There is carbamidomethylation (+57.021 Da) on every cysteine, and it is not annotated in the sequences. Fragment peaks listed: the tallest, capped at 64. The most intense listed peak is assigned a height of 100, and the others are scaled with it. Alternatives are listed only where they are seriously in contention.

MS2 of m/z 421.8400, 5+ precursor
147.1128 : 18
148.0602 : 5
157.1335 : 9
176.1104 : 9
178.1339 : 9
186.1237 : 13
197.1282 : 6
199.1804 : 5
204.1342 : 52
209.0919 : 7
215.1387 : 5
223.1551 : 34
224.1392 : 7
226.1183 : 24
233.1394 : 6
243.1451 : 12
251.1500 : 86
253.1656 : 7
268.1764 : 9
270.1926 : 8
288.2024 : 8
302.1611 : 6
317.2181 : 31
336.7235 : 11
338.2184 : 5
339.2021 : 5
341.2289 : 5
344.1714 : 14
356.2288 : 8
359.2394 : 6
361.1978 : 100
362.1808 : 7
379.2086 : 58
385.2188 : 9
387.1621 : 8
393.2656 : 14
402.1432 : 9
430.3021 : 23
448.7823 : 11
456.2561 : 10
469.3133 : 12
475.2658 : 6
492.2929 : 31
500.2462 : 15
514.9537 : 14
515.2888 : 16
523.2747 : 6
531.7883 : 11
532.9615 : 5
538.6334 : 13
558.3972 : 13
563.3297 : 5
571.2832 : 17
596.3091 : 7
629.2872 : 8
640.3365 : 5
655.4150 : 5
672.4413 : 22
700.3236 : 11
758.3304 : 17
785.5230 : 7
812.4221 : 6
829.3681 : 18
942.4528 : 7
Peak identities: 147.1128 is y(1), 186.1237 is y(2)-H2O, 204.1342 is y(2), 223.1551 is a(2), 233.1394 is b(2)-H2O, 243.1451 is int(NK), 251.1500 is b(2), 270.1926 is int(IR), 317.2181 is y(3), 336.7235 is y(6)++, 341.2289 is int(AIR), 356.2288 is int(LNK), 361.1978 is b(3)-H2O, 362.1808 is b(3)-NH3, 379.2086 is b(3), 385.2188 is int(IRN(+0.98)), 387.1621 is int(RN(+0.98)D), 393.2656 is y(7)++, 430.3021 is y(4), 448.7823 is y(8)-H2O++, 456.2561 is int(AIRN(+0.98)), 469.3133 is int(LNKL), 475.2658 is b(4)-NH3, 492.2929 is b(4), 500.2462 is int(IRN(+0.98)D), 514.9537 is y(13)+++, 515.2888 is y(13)+++ isotope, 523.2747 is b(9)-NH3++, 531.7883 is b(9)++, 538.6334 is y(14)+++, 558.3972 is y(5), 563.3297 is b(5), 596.3091 is b(10)++, 655.4150 is y(6)-NH3, 672.4413 is y(6), 785.5230 is y(7)
Peptide candidates:
1. HLQLAIRN(+0.98)DEELNKLLGK	90%
PTMs: deamidation on N8 | Theoretical neutral mass: 2104.1641 Da | Bonds covered: 13 of 17 | Measured neutral mass: 2104.164 Da | Order not fixed by the main ion series: H1-L2, I6-D9

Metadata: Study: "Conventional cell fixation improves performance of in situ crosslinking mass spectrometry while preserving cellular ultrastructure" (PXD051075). Species in the dataset: Escherichia coli and Homo sapiens. Sample details: strain: A549; material: cells; treatment: 4% formaldehyde fixation + 0.1% Triton X-100 permeabilization; dose: 1 mM labeling reagent; time: 30 min labeling; medium: Ham's F-12K with 10% FBS. Protein digestion was performed with trypsin. For these measurements the instrument was Orbitrap Eclipse and fragmentation was done by HCD.